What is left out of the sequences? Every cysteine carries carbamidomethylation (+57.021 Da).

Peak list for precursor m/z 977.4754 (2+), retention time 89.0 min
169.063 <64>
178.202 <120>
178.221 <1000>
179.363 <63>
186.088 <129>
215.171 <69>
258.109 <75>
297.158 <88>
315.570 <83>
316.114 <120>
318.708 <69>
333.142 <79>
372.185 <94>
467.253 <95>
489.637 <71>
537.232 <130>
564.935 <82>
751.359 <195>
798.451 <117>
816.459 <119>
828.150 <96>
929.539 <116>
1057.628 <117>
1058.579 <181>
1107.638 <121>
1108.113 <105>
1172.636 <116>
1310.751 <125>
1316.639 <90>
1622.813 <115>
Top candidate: EK[+114.0429]LLFAIEETEGFGQE
Confidence: 0.90
Modified residues: a diglycine remnant of ubiquitin on K2
Intensity explained: 28%
Backbone bonds with an ion: 6 of 15
Neutral mass: 1952.936 Da
Labelled peaks: y2-H2O 258.109, y3-NH3 316.114, y3 333.142, b2 372.185, b3-H2O 467.253, y5 537.232, b6-H2O 798.451, b6 816.459, b7 929.539, b8 1058.579

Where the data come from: The sample comes from Homo sapiens. Cleaved with trypsin. Measured on Orbitrap Fusion Lumos (HCD).